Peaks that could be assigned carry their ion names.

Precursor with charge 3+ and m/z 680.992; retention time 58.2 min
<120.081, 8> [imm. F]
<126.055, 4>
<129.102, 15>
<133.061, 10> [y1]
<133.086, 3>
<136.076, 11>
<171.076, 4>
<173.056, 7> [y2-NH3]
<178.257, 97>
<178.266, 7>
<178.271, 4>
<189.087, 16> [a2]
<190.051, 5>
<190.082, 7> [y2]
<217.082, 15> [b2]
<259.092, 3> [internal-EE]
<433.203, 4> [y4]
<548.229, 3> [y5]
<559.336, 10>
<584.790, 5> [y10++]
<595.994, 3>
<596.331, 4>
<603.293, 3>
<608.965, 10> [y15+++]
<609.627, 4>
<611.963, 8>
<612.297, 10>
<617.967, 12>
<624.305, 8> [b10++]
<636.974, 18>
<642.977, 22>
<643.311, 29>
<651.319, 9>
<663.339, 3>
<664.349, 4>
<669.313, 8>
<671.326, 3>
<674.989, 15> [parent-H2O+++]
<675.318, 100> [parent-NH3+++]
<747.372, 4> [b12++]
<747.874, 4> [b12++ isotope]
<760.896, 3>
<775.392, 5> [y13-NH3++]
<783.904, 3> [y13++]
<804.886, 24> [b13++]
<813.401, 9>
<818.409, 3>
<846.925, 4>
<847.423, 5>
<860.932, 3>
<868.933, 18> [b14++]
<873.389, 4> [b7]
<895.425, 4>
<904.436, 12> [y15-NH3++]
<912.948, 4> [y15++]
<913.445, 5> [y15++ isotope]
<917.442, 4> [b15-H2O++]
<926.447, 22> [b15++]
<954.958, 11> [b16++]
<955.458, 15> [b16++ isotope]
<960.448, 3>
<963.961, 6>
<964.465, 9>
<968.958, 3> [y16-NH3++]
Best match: SEEEIREAFRVFDKDGN - 0.99
Theoretical neutral mass: 2039.9548 Da
Backbone bonds with an ion: 9 of 16
Protein match: Calmodulin-1 (CALM1, P0DP23)
Protein positions: 82-98
Observed mass: 2039.954 Da
Residues the ladder does not order: S1-E2, I5-E7, A8-R10, V11-F12

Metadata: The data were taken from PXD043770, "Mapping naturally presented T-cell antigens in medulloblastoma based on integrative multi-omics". Derived from Homo sapiens. Conditions of this sample: material: brain tumor tissue; clinical group: medulloblastoma; extract: HLA class II immunoprecipitation (Tü39 and L243). The peptides under study were measured in the absence of a protease digestion step. Fragment spectra were generated by HCD and measured on Orbitrap Fusion Lumos.